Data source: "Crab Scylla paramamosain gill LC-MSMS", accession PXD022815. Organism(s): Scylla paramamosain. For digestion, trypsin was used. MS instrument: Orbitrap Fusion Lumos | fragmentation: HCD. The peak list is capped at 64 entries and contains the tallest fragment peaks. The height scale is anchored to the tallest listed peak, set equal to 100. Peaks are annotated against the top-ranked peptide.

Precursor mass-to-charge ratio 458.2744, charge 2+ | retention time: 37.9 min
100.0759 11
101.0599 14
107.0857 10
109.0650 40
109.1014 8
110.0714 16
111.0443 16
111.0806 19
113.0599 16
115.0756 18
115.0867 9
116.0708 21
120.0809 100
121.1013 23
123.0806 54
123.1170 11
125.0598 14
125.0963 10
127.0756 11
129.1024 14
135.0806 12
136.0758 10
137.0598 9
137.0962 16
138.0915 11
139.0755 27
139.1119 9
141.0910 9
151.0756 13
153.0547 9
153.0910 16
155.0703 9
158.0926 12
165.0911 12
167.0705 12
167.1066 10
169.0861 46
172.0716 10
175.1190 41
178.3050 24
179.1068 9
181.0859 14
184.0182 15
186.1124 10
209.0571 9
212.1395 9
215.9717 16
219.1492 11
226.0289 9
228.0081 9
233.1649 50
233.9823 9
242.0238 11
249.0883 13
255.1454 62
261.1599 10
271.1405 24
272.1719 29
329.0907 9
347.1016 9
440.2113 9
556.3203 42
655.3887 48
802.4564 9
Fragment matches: y1 = 175.1190, y2 = 272.1719, y5 = 556.3203, y6 = 655.3887, y7 = 802.4564, b2 = 261.1599, y1-NH3 = 158.0926, y2-NH3 = 255.1454, a2 = 233.1649, internal-VGN = 271.1405, F immonium = 120.0809
Interpretation: LFVGNLPR, probability 0.99
Chemical formula: C43H70N12O10; Precursor error: +0.5 ppm; Matched intensity: 36%; Bond coverage: 5 of 7; From protein: RRM domain-containing protein (O3P69_010246, A0AAW0TSG2); Species: Scylla paramamosain